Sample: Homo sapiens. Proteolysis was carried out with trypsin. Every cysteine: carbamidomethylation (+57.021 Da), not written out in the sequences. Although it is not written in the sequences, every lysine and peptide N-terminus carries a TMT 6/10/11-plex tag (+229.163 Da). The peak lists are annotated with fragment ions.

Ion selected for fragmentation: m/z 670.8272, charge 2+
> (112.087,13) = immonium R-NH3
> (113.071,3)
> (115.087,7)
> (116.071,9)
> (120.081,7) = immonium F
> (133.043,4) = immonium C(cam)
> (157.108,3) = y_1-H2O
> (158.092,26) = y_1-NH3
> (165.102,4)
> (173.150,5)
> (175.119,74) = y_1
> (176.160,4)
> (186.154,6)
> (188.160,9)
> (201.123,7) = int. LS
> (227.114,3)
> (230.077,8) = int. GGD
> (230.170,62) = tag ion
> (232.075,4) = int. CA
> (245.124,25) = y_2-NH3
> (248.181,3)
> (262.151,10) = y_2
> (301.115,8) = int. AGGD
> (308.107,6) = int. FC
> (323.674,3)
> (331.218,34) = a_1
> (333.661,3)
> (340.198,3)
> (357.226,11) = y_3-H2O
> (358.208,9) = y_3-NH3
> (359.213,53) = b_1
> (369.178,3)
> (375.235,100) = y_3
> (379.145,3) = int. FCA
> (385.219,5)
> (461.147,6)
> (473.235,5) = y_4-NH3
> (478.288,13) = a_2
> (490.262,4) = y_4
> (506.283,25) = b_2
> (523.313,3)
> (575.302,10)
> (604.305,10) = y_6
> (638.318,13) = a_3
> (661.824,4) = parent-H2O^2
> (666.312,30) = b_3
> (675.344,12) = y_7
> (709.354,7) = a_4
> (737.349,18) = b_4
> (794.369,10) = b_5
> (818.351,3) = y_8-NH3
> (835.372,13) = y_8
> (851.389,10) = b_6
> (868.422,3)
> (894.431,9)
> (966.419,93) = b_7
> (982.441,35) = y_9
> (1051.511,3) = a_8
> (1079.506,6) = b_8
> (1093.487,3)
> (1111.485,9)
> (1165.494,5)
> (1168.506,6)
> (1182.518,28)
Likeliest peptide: EFCAGGDLSR, 99%
Modified residues: only the fixed ones | Chemical formula: C53[13C]4H90N15[15N]O19S | Precursor error: +0.4 ppm | Matched intensity: 84% | Source protein: Serine/threonine-protein kinase ULK3 (ULK3, Q6PHR2) | Position in protein: 92-101 | Taxon: Homo sapiens | Order not fixed by the main ion series: none